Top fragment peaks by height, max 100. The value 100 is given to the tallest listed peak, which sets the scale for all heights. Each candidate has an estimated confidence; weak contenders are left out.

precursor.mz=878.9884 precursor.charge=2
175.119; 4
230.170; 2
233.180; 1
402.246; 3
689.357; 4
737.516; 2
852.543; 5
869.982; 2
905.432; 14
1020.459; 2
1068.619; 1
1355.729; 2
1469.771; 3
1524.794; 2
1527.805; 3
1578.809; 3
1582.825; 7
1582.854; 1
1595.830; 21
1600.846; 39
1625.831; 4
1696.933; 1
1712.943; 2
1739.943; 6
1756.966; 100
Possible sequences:
  [TMTpro]-K[TMTpro]DSETGENIR 0.99
Mods: a TMTpro tag on the N-terminus and a TMTpro tag on K1
Calculated monoisotopic mass: 1755.9612 Da
Precursor error: +0.6 ppm
Bond coverage: 6 of 9
From protein: Stress-70 protein, mitochondrial (HSPA9, A0A9F2RE77)
Measured neutral mass: 1755.962 Da
Order not fixed by the main ion series: S3-E4, T5-E7
Peak identities:
175.119  y1
402.246  y3
689.357  y6
905.432  y8
1020.459  y9
737.516  b1
852.543  b2
1068.619  b4
1355.729  b7
1469.771  b8
1582.854  b9
869.982  p-H2O^2
1756.966  p

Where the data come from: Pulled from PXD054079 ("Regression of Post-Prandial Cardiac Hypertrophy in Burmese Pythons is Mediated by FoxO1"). Organism of origin: Python bivittatus. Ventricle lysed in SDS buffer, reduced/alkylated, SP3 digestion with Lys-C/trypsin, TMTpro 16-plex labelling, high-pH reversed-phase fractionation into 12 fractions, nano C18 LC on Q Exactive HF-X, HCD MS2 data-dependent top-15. Enzyme: trypsin. The instrument used was Q Exactive HF-X. Where isotope peaks gave a fragment's charge, it was converted to its singly charged m/z.